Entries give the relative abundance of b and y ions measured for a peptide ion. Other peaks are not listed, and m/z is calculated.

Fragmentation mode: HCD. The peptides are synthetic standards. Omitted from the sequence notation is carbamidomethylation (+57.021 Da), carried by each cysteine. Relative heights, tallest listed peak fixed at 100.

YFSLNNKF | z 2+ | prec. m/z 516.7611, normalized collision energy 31
166.086,62 <y1>
294.181,21 <y2>
311.139,33 <b2>
408.224,16 <y3>
434.222,19 <b7^2+>
522.267,32 <y4>
635.351,17 <y5>
722.383,100 <y6>
739.341,12 <b6>
867.436,8 <b7>
869.452,30 <y7>

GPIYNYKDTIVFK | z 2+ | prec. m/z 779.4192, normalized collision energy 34
147.113,43 <y1>
155.081,100 <b2>
268.166,39 <b3>
294.181,77 <y2>
393.250,23 <y3>
431.229,7 <b4>
506.334,6 <y4>
507.287,1 <y8^2+>
526.756,2 <b9^2+>
545.272,4 <b5>
564.308,5 <y9^2+>
607.381,13 <y5>
645.840,18 <y10^2+>
702.382,4 <y11^2+>
708.335,7 <b6>
722.408,15 <y6>
750.909,3 <y12^2+>
836.430,3 <b7>
850.503,15 <y7>
951.457,4 <b8>
1013.567,16 <y8>
1052.505,12 <b9>
1127.609,19 <y9>
1165.589,11 <b10>
1264.657,7 <b11>
1290.673,21 <y10>
1403.757,5 <y11>

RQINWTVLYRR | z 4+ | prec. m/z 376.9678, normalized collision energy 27
175.119,18 <y1>
247.645,3 <y3^2+>
285.167,61 <b2>
304.187,17 <y4^2+>
331.220,2 <y2>
353.722,75 <y5^2+>
398.251,34 <b3>
404.245,100 <y6^2+>
494.283,7 <y3>
497.285,82 <y7^2+>
512.294,42 <b4>
554.307,28 <y8^2+>
607.367,7 <y4>
698.373,3 <b5>
706.436,3 <y5>
807.484,2 <y6>

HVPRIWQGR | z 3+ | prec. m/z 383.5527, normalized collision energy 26
175.119,4 <y1>
237.135,16 <b2>
360.199,2 <y3>
456.762,100 <y7^2+>
506.296,32 <y8^2+>
546.278,3 <y4>
659.362,3 <y5>

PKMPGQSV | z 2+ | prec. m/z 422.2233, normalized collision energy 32
118.086,55 <y1>
205.118,100 <y2>
226.155,55 <b2>
320.168,6 <b6^2+>
357.195,61 <b3>
363.684,8 <b7^2+>
390.198,5 <y4>
487.251,43 <y5>
511.270,10 <b5>
618.292,11 <y6>
639.328,23 <b6>
746.387,18 <y7>

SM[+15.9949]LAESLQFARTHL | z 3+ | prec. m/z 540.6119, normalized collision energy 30
132.102,27 <y1>
235.075,95 <b2>
269.161,12 <y2>
348.159,22 <b3>
370.208,7 <y3>
419.196,5 <b4>
436.741,10 <y7^2+>
493.283,6 <y8^2+>
526.310,13 <y4>
536.799,22 <y9^2+>
597.347,22 <y5>
601.320,35 <y10^2+>
636.838,83 <y11^2+>
693.380,100 <y12^2+>
744.415,43 <y6>
872.474,31 <y7>
985.558,10 <y8>
1072.590,11 <y9>
1201.632,7 <y10>

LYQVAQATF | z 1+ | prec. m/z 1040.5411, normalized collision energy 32
166.086,5 <y1>
267.134,8 <y2>
277.155,25 <b2>
338.171,3 <y3>
405.213,100 <b3>
466.230,4 <y4>
504.282,20 <b4>
575.319,21 <b5>
703.377,4 <b6>
774.414,9 <b7>

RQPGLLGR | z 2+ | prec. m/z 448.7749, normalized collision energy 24
175.119,48 <y1>
232.140,4 <y2>
276.666,4 <b5^2+>
285.167,34 <b2>
306.695,5 <y6^2+>
333.208,5 <b6^2+>
345.224,4 <y3>
361.719,12 <b7^2+>
439.241,8 <b4>
552.325,32 <b5>
612.383,84 <y6>
665.409,47 <b6>
722.431,59 <b7>
740.441,100 <y7>

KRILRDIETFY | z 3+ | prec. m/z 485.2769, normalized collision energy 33
182.081,100 <y1>
285.203,3 <b2>
329.150,9 <y2>
334.240,3 <b5^2+>
391.753,35 <b6^2+>
448.295,5 <b7^2+>
512.817,69 <b8^2+>
563.341,95 <b9^2+>
636.875,85 <b10^2+>

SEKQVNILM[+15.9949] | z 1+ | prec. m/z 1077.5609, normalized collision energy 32
166.053,13 <y1>
217.082,4 <b2>
279.137,49 <y2>
345.177,26 <b3>
392.221,6 <y3>
473.235,100 <b4>
506.264,8 <y4>
572.304,97 <b5>
605.333,9 <y5>
686.347,41 <b6>
799.431,83 <b7>
861.486,12 <y7>
912.515,39 <b8>

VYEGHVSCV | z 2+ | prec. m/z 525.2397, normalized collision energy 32
118.086,45 <y1>
263.139,47 <b2>
278.117,29 <y2>
464.217,13 <y4>
475.705,13 <y8^2+>
586.262,90 <b5>
601.276,30 <y5>
658.298,51 <y6>
685.330,20 <b6>
772.362,18 <b7>
787.340,100 <y7>
932.393,29 <b8>
950.404,81 <y8>

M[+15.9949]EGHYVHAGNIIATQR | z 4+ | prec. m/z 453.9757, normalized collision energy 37
175.119,16 <y1>
277.085,5 <b2>
303.178,6 <y2>
334.107,2 <b3>
367.152,1 <b6^2+>
404.225,18 <y3>
435.682,20 <b7^2+>
471.200,7 <b8^2+>
475.262,100 <y4>
499.711,19 <b9^2+>
556.733,47 <b10^2+>
588.346,7 <y5>
613.275,3 <b11^2+>
634.229,4 <b5>
733.297,9 <b6>
870.356,4 <b7>
1112.458,2 <b10>

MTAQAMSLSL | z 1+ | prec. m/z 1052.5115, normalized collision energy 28
219.134,8 <y2>
233.095,16 <b2>
304.133,13 <b3>
332.218,4 <y3>
432.191,36 <b4>
503.228,100 <b5>
550.291,8 <y5>
621.328,7 <y6>
634.269,37 <b6>
721.301,33 <b7>
749.386,5 <y7>
834.385,26 <b8>
921.417,15 <b9>

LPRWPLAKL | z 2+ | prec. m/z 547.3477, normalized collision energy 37
132.102,27 <y1>
211.144,7 <b2>
260.197,47 <y2>
325.692,11 <b5^2+>
331.234,9 <y3>
367.245,33 <b3>
490.806,21 <y8^2+>
553.325,27 <b4>
650.377,26 <b5>
763.461,80 <b6>
834.498,100 <b7>
962.593,9 <b8>
980.604,31 <y8>